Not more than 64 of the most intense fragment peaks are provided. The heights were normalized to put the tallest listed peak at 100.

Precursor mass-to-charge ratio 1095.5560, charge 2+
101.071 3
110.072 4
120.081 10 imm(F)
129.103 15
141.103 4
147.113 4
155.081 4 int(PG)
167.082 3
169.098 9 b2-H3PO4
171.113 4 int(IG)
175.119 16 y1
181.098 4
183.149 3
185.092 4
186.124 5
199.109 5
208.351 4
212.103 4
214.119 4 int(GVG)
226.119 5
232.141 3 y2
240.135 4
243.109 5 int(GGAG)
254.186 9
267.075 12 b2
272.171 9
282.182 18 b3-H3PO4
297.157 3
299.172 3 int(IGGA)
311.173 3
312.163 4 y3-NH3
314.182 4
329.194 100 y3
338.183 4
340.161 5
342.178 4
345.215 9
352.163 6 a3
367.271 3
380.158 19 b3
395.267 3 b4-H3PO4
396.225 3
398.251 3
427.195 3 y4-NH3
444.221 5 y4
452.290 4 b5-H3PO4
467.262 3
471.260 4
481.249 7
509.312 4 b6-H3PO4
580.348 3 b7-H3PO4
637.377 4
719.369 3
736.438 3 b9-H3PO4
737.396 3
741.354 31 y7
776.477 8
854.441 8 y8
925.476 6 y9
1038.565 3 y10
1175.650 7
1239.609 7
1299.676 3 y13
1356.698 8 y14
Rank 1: S[Phospho]VLIGGAGVGGGFLALPAEDPGR, 0.99
PTMs: phosphorylation on S1; Molecular formula: C94H153N26O32P; Explained intensity: 63%; Bond coverage: 12 of 22; Protein: F-box domain-containing protein (NCU06688, Q1K747); Organism: Neurospora crassa; Precursor neutral mass: 2189.097 Da

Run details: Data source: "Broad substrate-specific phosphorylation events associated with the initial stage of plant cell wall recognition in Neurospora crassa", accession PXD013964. The sample was prepared from Neurospora crassa. Recorded for this sample: strain: FGSC 2489; genotype: wild type; medium: Vogel's salts, pre-grown on 2% sucrose; treatment: D-galacturonic acid + L-rhamnose; dose: 1 mM each; time: 2 minute; extract: IMAC phosphopeptide enrichment. The peptides result from digestion with trypsin. Acquired on Q Exactive.